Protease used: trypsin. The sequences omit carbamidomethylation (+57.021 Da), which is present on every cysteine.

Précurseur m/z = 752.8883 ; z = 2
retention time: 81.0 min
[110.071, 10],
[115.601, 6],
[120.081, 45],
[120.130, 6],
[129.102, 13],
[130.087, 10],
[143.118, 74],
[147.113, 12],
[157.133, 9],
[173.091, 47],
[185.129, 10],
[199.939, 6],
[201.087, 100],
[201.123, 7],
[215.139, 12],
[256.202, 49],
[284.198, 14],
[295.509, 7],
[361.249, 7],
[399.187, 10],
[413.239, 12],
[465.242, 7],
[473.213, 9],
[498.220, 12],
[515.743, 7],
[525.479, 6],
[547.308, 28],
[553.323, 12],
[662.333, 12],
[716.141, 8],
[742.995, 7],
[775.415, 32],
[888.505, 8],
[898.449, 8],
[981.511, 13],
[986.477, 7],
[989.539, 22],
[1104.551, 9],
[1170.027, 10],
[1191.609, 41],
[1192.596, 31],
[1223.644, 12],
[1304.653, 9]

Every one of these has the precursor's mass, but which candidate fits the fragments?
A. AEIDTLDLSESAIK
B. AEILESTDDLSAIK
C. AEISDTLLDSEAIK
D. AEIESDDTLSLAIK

The answer is C. How many b and y ions match? 4 for A, 3 for B, 8 for C and 3 for D.

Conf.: 0.99
Annotated peaks: {"y1-H2O": 129.102, "y1-NH3": 130.087, "y1": 147.113, "internal AI-CO": 157.133, "a2": 173.091, "internal AI": 185.129, "b2": 201.087, "internal IS": 201.123, "internal TL": 215.139, "b5-H2O": 498.220, "y5": 547.308, "y6": 662.333, "y7": 775.415, "y8": 888.505, "y9": 989.539, "y11": 1191.609}